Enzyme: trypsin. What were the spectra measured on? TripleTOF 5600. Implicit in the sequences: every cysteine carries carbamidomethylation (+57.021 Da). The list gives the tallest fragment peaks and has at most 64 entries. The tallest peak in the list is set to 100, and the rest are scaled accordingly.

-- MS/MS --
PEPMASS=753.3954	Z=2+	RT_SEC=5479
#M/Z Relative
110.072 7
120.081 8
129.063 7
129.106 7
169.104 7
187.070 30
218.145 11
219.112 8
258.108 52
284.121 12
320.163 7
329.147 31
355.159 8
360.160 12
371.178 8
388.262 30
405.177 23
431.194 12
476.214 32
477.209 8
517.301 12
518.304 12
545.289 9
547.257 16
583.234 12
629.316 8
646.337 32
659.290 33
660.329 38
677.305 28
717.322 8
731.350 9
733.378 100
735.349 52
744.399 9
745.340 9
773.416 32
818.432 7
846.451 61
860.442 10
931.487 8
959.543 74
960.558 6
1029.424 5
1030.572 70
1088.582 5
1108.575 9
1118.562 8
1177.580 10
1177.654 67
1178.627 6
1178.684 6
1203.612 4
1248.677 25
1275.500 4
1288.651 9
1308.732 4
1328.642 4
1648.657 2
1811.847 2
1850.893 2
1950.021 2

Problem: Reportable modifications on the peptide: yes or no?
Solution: No reportable modification.

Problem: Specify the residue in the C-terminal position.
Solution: K (lysine).

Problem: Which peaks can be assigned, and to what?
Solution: 120.081: F immonium | 187.070: b2 | 219.112: int(AF) | 258.108: b3 | 329.147: b4 | 388.262: y4 | 476.214: b5 | 517.301: y5 | 547.257: b6 | 629.316: y6-NH3 | 646.337: y6 | 660.329: b7 | 733.378: y7 | 744.399: precursor-H2O^2 | 773.416: b8 | 846.451: y8 | 860.442: b9 | 959.543: y9 | 1030.572: y10 | 1177.654: y11 | 1248.677: y12 | 1288.651: b13

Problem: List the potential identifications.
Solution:
#1 DAAAFALISEEGIAK: 99%